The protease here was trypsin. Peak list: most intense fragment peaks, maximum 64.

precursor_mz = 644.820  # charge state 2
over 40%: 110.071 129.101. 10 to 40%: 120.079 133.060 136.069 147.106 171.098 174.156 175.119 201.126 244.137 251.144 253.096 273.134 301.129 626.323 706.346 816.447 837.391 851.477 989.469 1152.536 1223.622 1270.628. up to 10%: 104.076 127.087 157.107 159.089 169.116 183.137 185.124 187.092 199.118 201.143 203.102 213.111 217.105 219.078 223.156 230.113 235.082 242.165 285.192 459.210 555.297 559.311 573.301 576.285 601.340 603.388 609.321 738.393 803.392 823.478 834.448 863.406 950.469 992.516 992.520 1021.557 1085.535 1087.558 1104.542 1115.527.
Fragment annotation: imm H (110.07), imm F (120.08), y1 (133.06), b2-H2O (235.08), b2 (253.10), y10(2+) (576.29), b6 (738.39), a7 (823.48), b7-NH3 (834.45), b7 (851.48), b9 (1085.54)
Peptide matches:
* HDKPFLLSM[Oxidation]AN [favoured]
Neutral mass: 1287.625 Da